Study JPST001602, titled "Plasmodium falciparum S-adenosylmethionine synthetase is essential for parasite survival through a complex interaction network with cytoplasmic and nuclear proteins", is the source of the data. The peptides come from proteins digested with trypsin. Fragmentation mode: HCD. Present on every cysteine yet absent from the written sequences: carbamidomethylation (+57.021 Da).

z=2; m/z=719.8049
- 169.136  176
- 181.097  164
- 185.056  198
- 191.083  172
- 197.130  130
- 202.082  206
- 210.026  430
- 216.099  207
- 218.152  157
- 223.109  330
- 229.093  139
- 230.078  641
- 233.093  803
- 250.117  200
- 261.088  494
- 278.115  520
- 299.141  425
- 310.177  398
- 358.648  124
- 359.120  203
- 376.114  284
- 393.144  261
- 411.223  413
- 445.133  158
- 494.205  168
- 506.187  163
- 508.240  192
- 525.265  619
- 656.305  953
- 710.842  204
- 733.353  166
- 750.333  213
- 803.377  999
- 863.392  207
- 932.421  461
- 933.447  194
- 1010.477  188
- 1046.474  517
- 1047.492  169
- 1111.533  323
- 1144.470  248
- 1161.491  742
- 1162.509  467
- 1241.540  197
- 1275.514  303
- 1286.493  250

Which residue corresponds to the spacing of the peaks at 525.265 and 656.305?
Delta = 131.040; match: methionine (M) (residue mass 131.040).

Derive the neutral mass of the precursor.
It comes to 1437.595 Da, via (m/z − 1.00728) × 2.

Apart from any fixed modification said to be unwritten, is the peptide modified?
No reportable modification.

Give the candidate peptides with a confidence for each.
YNDNEFMNTYK
Confidence: 0.99

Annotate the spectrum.
310.177 y2
411.223 y3
525.265 y4
656.305 y5
803.377 y6
932.421 y7
1046.474 y8
1161.491 y9
1275.514 y10
278.115 b2
393.144 b3
508.240 y4-NH3
1144.470 y9-NH3
261.088 b2-NH3
376.114 b3-NH3
250.117 a2
202.082 internal ND-CO
216.099 internal NT
230.078 internal ND
359.120 internal DNE
494.205 internal FMNT
506.187 internal DNEF

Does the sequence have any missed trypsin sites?
None present.

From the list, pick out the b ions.
b2 and b3.

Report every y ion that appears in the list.
y2, y3, y4, y5, y6, y7, y8, y9 and y10.

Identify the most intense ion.
The peak at m/z 803.377 is assigned to y6, which represents the last 6 residues (FMNTYK), charge 1+.